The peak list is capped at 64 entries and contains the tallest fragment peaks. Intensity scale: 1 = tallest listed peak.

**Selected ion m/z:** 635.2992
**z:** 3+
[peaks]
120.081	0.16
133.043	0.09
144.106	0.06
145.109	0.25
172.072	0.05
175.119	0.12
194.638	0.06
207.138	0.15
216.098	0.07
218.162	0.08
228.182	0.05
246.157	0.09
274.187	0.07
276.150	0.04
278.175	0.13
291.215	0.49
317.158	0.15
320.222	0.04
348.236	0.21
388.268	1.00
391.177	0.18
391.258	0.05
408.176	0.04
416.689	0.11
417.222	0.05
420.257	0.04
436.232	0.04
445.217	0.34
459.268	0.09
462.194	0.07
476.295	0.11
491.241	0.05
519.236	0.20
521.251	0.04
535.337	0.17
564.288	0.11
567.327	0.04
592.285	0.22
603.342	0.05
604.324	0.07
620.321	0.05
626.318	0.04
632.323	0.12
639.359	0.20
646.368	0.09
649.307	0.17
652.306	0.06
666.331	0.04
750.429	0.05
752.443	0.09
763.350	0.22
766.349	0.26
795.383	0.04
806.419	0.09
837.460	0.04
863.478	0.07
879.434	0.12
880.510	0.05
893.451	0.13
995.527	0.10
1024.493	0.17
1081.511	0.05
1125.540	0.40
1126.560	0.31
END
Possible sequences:
1. (itraq4)-GDQFGNC(cam)GSSSQFPK(itraq4) | 99%
Modified residues: an iTRAQ 4-plex tag on the N-terminus, carbamidomethylation on C7 and an iTRAQ 4-plex tag on K15
Calculated monoisotopic mass: 1902.8774 Da
Protein match: Disintegrin and metalloproteinase domain-containing protein 1b (Adam1b, Q8R534)
Location: 535-549
Species: Mus musculus
Precursor neutral mass: 1902.876 Da
Identified fragments: imm F 120.08 | imm C(cam) 133.04 | cleaved tag 145.11 | y2^2 194.64 | y1-NH3 274.19 | y1 291.22 | b2 317.16 | y2 388.27 | a3 417.22 | b3 445.22 | y3 535.34 | a4 564.29 | b4 592.29 | y4-NH3 646.37 | b5 649.31 | y5 750.43 | b6 763.35 | y6 837.46

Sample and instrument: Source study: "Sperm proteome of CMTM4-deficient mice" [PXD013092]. Taxon: Mus musculus. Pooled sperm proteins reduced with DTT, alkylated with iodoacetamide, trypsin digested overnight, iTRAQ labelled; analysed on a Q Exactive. Conditions of this sample: material: sperm; itraq mix: Cmtm4 knockout and wild type. For digestion, trypsin was used. Analysis was carried out on Q Exactive.